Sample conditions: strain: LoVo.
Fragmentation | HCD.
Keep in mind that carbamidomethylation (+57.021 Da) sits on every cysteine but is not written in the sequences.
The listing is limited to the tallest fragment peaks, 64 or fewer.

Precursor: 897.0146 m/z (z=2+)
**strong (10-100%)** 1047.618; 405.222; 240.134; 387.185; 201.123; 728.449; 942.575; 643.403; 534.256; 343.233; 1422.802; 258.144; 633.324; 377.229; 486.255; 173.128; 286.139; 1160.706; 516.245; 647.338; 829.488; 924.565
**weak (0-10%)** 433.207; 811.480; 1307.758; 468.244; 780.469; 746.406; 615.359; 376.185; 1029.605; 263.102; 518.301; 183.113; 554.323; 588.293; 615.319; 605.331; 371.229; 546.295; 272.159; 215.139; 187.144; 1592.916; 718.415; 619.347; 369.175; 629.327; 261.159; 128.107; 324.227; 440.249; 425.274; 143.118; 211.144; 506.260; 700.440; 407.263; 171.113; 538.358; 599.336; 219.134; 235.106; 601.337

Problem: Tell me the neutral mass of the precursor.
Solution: 1792.015 Da, which is the difference m/z − 1.00728 multiplied by 2.

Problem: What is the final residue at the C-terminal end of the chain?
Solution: Serine (S).

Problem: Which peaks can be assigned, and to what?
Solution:
219.134 y2 +LS
643.403 y6
1047.618 y10
1160.706 y11 +I
1422.802 y13 +DF
1592.916 y15 +GL
201.123 b2 +VT
258.144 b3 +G
371.229 b4 +L
486.255 b5 +D
633.324 b6 +F
746.406 b7 +I
1029.605 y10-H2O
183.113 b2-H2O
240.134 b3-H2O
468.244 b5-H2O
615.319 b6-H2O
173.128 a2
343.233 a4
605.331 a6
718.415 a7
143.118 int GL-CO
171.113 int GL
187.144 int LT-CO
211.144 int IP
215.139 int LT
235.106 int DF-CO
261.159 int FI
263.102 int DF
272.159 int TGL
286.139 int GLD
324.227 int PIL
376.185 int LDF
387.185 int TGLD
405.222 int PGLH
425.274 int PILT
433.207 int GLDF
538.358 int PILTL
615.359 int PGLHPI

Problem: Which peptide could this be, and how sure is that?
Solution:
* VTGLDFIPGLHPILTLS (99%)

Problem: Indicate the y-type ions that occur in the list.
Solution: y2, y6, y10, y11, y13 and y15.

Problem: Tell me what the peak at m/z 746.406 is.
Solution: m/z 746.406 represents b7, namely the first 7 residues (VTGLDFI), charge 1+.

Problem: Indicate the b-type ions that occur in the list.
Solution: b2, b3, b4, b5, b6 and b7.